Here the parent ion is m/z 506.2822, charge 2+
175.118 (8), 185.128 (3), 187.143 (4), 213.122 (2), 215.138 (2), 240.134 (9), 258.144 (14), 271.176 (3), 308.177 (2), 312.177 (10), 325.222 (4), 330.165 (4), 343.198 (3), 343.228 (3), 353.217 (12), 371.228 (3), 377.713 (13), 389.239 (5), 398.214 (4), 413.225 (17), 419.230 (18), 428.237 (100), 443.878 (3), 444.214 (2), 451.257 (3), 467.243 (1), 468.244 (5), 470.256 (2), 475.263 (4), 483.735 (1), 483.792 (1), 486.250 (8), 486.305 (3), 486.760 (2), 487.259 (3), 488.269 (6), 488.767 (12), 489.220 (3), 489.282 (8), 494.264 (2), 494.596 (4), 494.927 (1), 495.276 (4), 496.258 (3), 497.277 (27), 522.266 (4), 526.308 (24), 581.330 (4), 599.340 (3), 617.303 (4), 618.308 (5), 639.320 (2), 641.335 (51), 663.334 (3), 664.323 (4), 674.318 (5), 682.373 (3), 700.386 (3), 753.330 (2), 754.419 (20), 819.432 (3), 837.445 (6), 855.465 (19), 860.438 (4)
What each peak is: 175.118 = y1; 312.177 = y2; 413.225 = y3; 526.308 = y4; 641.335 = y5; 754.419 = y6; 377.713 = y6(2+); 855.465 = y7; 428.237 = y7(2+); 258.144 = b3; 371.228 = b4; 486.250 = b5; 599.340 = b6; 700.386 = b7; 837.445 = b8; 419.230 = b8(2+); 240.134 = b3-H2O; 353.217 = b4-H2O; 468.244 = b5-H2O; 581.330 = b6-H2O; 682.373 = b7-H2O; 819.432 = b8-H2O; 497.277 = prec-H2O(2+); 187.143 = int. TI-CO; 215.138 = int. TI; 330.165 = int. TID
Suggested sequence: GVTIDLTHR (99%)
Mods: none; Precursor mass error: -1.0 ppm; Explained intensity: 75%; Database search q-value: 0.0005; Measured neutral mass: 1010.550 Da

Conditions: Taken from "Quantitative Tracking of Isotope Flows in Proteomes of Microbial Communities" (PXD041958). Recorded for this sample: organism: acid mine drainage microbial community; material: biofilm; time: time point 0; setting: laboratory bioreactor, 40 °C, aerobic. The digesting enzyme was trypsin. Fragmentation by CID; spectra measured on LTQ Orbitrap Velos.